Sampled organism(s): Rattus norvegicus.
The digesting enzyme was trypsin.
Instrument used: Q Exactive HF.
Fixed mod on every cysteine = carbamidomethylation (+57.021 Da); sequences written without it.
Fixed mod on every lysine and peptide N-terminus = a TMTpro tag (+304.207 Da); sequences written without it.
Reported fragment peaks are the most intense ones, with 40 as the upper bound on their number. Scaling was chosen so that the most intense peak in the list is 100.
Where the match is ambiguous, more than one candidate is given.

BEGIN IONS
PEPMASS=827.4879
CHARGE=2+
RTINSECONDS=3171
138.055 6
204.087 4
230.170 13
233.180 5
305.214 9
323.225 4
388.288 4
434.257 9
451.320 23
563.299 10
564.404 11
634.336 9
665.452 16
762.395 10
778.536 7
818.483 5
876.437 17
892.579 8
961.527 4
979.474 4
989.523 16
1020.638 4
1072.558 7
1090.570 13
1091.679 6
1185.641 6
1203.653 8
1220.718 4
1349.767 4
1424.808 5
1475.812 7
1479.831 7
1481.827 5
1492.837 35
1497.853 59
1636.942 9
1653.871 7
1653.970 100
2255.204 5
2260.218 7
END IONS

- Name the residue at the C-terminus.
  It is lysine (K).

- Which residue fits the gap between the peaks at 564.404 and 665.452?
  Measured gap 101.048 versus residue mass 101.048: a match to threonine (T).

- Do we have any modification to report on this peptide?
  None to report.

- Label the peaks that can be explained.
  451.320 y1 +K, 564.404 y2 +L, 665.452 y3 +T, 778.536 y4 +L, 892.579 y5 +N, 1020.638 y6 +Q, 1091.679 y7 +A, 1220.718 y8 +E, 434.257 b1 +E, 563.299 b2 +E, 634.336 b3 +A, 762.395 b4 +Q, 876.437 b5 +N, 989.523 b6 +L, 1090.570 b7 +T, 1203.653 b8 +L, 1072.558 b7-H2O, 1185.641 b8-H2O, 961.527 a6, 818.483 parent-H2O++, 1653.970 parent, 305.214 tag ion

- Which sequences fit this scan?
  EEAQNLTLK, firm

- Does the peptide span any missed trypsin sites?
  There are none.

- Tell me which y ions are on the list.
  y1, y2, y3, y4, y5, y6, y7 and y8.

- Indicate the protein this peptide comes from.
  RCG26070, isoform CRA_a (rCG_26070, A6I3M3), residues 109 to 117 (other genes whose proteins hold it: 1).

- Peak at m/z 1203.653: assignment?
  m/z 1203.653: b8, the first 8 residues (EEAQNLTL), charge 1+.